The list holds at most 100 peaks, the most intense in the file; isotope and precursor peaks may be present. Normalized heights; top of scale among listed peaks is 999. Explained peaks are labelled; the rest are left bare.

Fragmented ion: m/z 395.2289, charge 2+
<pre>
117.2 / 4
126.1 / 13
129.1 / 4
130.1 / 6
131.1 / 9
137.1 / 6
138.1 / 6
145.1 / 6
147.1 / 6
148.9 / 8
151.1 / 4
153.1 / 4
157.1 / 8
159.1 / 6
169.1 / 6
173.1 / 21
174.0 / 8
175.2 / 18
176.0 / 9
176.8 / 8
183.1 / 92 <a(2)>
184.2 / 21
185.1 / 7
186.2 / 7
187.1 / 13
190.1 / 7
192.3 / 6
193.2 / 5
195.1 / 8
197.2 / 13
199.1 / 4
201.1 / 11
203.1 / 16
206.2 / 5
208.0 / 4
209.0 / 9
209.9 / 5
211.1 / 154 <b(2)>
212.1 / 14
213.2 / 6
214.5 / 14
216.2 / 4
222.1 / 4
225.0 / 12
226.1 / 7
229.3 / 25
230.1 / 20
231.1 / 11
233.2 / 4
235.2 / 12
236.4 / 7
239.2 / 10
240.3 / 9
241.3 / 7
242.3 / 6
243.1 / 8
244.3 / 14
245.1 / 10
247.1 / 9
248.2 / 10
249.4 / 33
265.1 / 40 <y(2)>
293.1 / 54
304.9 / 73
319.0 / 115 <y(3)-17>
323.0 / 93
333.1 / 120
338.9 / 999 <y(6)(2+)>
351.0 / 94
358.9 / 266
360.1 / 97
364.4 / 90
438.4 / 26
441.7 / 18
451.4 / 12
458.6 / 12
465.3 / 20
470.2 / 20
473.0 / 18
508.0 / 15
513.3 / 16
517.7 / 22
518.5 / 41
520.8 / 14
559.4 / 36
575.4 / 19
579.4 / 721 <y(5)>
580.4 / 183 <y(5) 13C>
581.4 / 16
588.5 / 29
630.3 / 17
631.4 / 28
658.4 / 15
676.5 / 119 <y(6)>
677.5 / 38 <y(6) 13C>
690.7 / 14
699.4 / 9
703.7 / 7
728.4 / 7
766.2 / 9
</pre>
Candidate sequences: {"IPKDAFV": 0.75}

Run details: The material is from Arabidopsis thaliana. The protease here was trypsin. What were the spectra measured on? LTQ Orbitrap Velos. MS2 resolution: low (0.5 m/z tolerance).